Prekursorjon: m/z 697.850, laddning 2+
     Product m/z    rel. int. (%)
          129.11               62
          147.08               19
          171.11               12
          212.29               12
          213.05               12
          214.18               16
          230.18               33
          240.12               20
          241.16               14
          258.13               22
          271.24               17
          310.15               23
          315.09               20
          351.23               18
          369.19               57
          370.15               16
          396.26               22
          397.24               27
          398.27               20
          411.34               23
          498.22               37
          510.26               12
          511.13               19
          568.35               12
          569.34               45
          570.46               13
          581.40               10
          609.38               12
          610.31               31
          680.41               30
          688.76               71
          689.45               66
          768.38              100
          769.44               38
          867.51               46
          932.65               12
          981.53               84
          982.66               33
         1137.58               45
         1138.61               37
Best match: QELVFAGGSSTNGK [weak, 40%] or RGDVVVC[Carbamidomethyl]GEAFGK via the M+1 peak [very weak, 15%] or another sequence or form [weak, 45%]
Observed mass: 1393.685 Da
Assignments (first sequence):
mz,ion
147.08,y(1)
1137.58,y(12)
569.34,y(12)++
258.13,b(2)
129.11,y(1)-H2O
240.12,b(2)-H2O
230.18,a(2)
688.76,prec-H2O++
1138.61,y(12) 13C

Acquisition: The sample was obtained from Arabidopsis thaliana. The study asks how CLE45 peptide signalling through the receptor kinase BAM3 regulates its downstream effector MAKR5 in Arabidopsis vascular development. MAKR5-GFP was immunoprecipitated from wild-type or bam3-2 backgrounds after mock or CLE45 treatment in three experiments (roots, seedlings, VISUAL-assay cotyledons). Interactors and MAKR5 phosphorylation were analysed by LC-MS/MS. Sample details: treatment: mock; material: seedlings; time: 2 h treatment; extract: anti-GFP immunoprecipitate, MAKR5 gel band 60-100 kDa. Digestion of the proteins employed trypsin. The measurements were made on Orbitrap Fusion. Fragment masses are of low resolution, good to about 0.5 m/z.